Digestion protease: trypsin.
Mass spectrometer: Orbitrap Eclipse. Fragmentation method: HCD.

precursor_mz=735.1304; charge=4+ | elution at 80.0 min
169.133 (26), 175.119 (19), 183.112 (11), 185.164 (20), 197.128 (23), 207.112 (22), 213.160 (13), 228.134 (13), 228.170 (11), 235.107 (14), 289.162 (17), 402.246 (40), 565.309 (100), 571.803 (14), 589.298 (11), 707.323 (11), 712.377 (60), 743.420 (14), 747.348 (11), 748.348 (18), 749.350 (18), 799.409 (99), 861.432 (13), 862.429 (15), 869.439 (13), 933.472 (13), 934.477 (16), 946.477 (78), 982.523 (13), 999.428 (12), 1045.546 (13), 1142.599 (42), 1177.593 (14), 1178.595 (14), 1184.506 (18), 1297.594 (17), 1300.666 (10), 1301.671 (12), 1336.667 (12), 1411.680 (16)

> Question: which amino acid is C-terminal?
R (arginine).

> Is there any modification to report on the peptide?
No modification to report.

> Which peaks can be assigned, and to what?
175.119 = y1 +R; 289.162 = y2 +N; 402.246 = y3 +L; 565.309 = y4 +Y; 712.377 = y5 +F; 799.409 = y6 +S; 946.477 = y7 +F; 1045.546 = y8 +V; 1142.599 = y9 +P; 571.803 = y9^2+; 1300.666 = y11 +SA; 228.170 = b2 +VK; 934.477 = b8; 1411.680 = b12; 1178.595 = b21-17^2+; 169.133 = PV-28 internal; 197.128 = PV internal; 207.112 = YA-28 internal; 228.134 = LN internal; 235.107 = YA internal; 707.323 = PPFYAM internal; 1301.671 = y11 M+1

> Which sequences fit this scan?
VKPPFYAMYEQGLISAPVFSFYLNR (secure, 99%)

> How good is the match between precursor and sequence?
The mass error is -0.3 ppm, as the calculated m/z is 735.1307.